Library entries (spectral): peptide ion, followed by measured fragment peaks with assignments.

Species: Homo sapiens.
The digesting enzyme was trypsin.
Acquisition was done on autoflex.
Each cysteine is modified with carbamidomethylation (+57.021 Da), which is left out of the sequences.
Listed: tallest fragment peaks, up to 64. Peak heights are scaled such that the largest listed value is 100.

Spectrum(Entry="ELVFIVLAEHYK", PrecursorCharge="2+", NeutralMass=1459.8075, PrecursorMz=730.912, peaks=[(215.139, 10, "a2"), (220.155, 6), (225.119, 6, "b2-H2O"), (243.133, 23, "b2"), (261.162, 4), (286.178, 4), (296.196, 5), (314.213, 5, "a3"), (338.144, 6, "int(AEH)"), (342.201, 37, "b3"), (407.226, 4), (413.236, 5, "int(VLAE)"), (430.172, 8, "int(EHY)"), (441.151, 5), (443.257, 7), (447.232, 31, "y3"), (451.223, 6), (459.294, 6, "int(VFIV)"), (461.270, 8, "a4"), (471.256, 23, "b4-H2O"), (477.278, 4), (485.247, 11), (489.265, 35, "b4"), (491.269, 5), (522.301, 9), (549.326, 4), (550.282, 8), (556.350, 5), (557.327, 6), (560.309, 12, "y9(2+)"), (574.360, 4, "a5"), (575.355, 5), (576.275, 29, "y4"), (586.403, 7), (589.333, 4), (602.348, 20, "b5"), (603.364, 5), (604.361, 7), (609.849, 16, "y10(2+)"), (614.290, 12), (637.825, 5), (647.314, 56, "y5"), (663.380, 4), (666.383, 5, "y11(2+)"), (688.829, 5), (709.356, 5), (709.377, 4), (714.357, 9), (721.907, 7, "p-H2O(2+)"), (742.380, 4, "y6-H2O"), (743.389, 7), (760.398, 67, "y6"), (782.451, 4), (785.421, 5), (810.445, 11), (826.444, 7), (859.465, 100, "y7"), (861.481, 5), (972.475, 5), (972.549, 69, "y8"), (973.518, 4), (1119.619, 67, "y9"), (1218.693, 17, "y10"), (1220.680, 11)])
Probability: 99%